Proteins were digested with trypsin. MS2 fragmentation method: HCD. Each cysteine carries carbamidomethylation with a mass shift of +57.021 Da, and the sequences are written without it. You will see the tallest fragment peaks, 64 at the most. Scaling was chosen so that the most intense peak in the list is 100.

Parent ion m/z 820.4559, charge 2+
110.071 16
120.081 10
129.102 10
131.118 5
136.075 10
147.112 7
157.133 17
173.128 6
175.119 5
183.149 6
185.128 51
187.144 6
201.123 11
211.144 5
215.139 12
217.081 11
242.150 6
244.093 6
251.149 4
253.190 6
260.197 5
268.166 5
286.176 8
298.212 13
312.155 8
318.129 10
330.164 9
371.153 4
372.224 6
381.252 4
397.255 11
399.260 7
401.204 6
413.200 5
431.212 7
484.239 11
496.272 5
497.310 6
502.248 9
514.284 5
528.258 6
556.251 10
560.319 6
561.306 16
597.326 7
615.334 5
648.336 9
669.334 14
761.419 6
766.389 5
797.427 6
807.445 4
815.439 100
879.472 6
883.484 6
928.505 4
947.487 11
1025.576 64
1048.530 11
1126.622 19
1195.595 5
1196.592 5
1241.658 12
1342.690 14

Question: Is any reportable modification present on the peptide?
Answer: No modification to report.

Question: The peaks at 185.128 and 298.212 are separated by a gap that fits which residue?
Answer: That is a gap of 113.084, so it matches leucine or isoleucine (L/I) (residue mass 113.084).

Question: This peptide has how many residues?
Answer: Residues: 15.

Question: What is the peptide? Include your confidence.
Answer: IALTDTPIPGTYHLK
Certainty: secure

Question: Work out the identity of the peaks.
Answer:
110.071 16 H immonium
120.081 10 ?
129.102 10 y_1-H2O
131.118 5 ?
136.075 10 Y immonium
147.112 7 y_1
157.133 17 a_2
173.128 6 ?
175.119 5 ?
183.149 6 internal PI-CO
185.128 51 b_2
187.144 6 internal LT-CO
201.123 11 ?
211.144 5 internal PI
215.139 12 internal LT
217.081 11 internal TD
242.150 6 ?
244.093 6 ?
251.149 4 internal HL
253.190 6 ?
260.197 5 y_2
268.166 5 internal IPG
286.176 8 internal ALT
298.212 13 b_3
312.155 8 internal LTD-H2O
318.129 10 internal TDT
330.164 9 internal LTD
371.153 4 ?
372.224 6 ?
381.252 4 b_4-H2O
397.255 11 y_3
399.260 7 b_4
401.204 6 internal ALTD
413.200 5 ?
431.212 7 internal LTDT
484.239 11 ?
496.272 5 b_5-H2O
497.310 6 ?
502.248 9 ?
514.284 5 b_5
528.258 6 ?
556.251 10 internal PGTYH
560.319 6 y_4
561.306 16 ?
597.326 7 b_6-H2O
615.334 5 b_6
648.336 9 ?
669.334 14 internal PGTYHL
761.419 6 ?
766.389 5 ?
797.427 6 y_7-H2O
807.445 4 ?
815.439 100 y_7
879.472 6 ?
883.484 6 ?
928.505 4 ?
947.487 11 ?
1025.576 64 y_9
1048.530 11 ?
1126.622 19 y_10
1195.595 5 ?
1196.592 5 ?
1241.658 12 y_11
1342.690 14 y_12

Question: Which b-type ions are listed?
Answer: b2, b3, b4, b5 and b6.